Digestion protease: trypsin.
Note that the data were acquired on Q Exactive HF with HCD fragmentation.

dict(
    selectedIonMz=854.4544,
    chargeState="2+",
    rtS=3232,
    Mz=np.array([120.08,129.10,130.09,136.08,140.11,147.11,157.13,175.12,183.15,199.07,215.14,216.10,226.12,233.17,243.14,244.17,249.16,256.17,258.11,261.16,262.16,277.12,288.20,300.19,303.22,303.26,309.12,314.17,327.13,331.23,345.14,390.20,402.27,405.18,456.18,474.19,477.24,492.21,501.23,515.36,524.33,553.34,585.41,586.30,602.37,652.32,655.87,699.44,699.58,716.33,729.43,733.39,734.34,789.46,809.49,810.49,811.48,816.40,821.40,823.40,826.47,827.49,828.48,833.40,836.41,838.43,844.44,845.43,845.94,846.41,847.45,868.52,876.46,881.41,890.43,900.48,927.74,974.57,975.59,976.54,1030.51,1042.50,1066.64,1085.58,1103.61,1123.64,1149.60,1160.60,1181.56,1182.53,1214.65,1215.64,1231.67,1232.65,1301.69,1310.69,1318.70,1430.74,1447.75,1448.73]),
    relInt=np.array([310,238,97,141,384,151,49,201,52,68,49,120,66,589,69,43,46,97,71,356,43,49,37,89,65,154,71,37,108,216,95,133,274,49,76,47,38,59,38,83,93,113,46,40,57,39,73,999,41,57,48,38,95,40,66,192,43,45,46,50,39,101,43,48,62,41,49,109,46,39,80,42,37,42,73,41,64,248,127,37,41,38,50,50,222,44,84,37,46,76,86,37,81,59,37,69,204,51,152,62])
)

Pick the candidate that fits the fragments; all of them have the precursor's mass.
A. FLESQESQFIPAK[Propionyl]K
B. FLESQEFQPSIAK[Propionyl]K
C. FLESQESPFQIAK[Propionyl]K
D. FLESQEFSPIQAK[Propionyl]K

Candidate B. The number of matched b and y ions is 12 for A, 16 for B, 13 for C and 14 for D.

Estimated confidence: 0.90
Peak identities: 120.08 immonium F, 129.10 y(1)-H2O, 130.09 y(1)-NH3, 147.11 y(1), 215.14 int(LE-CO), 216.10 int(SQ), 226.12 int(QP), 233.17 a(2), 243.14 int(LE), 256.17 int(AK[Propionyl]), 258.11 int(QE), 261.16 b(2), 277.12 int(EF), 327.13 int(ESQ-H2O), 331.23 y(2), 345.14 int(ESQ), 390.20 b(3), 402.27 y(3), 405.18 int(QEF), 474.19 int(ESQE), 477.24 b(4), 492.21 int(SQEF), 515.36 y(4), 553.34 int(PSIAK[Propionyl]), 699.44 y(6), 716.33 b(6)-H2O, 734.34 b(6), 809.49 y(7)-H2O, 810.49 y(7)-NH3, 827.49 y(7), 845.94 precursor-NH3++, 881.41 b(7), 974.57 y(8), 1103.61 y(9), 1214.65 y(10)-NH3, 1231.67 y(10), 1301.69 y(11)-NH3, 1318.70 y(11), 1447.75 y(12)